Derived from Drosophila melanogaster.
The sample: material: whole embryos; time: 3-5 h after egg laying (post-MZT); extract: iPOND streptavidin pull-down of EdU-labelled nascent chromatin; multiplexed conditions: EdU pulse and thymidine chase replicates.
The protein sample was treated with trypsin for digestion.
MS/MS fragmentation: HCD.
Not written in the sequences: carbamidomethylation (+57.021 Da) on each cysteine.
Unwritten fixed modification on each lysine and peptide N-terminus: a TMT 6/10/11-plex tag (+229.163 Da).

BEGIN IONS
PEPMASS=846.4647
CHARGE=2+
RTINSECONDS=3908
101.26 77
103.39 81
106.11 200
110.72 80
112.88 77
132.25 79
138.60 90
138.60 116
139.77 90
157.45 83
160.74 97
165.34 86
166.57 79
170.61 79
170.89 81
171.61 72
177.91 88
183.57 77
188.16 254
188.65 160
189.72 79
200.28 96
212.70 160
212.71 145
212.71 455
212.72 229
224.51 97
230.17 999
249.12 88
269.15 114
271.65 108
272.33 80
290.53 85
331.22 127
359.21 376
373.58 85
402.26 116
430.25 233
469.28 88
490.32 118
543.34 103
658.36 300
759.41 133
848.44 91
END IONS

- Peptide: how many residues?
  Its length is 11 residues.

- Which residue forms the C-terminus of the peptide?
  K, that is, lysine.

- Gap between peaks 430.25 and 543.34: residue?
  The residue matching the gap of 113.09 is leucine or isoleucine (L/I), residue mass 113.08.

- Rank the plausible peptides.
  EALDESTNLNK, probability 0.99

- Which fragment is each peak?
  230.17 -> cleaved tag; 331.22 -> a1; 359.21 -> b1; 402.26 -> a2; 430.25 -> b2; 490.32 -> y2; 543.34 -> b3; 658.36 -> b4

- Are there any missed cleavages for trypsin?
  Zero.

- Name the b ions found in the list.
  b1, b2, b3 and b4.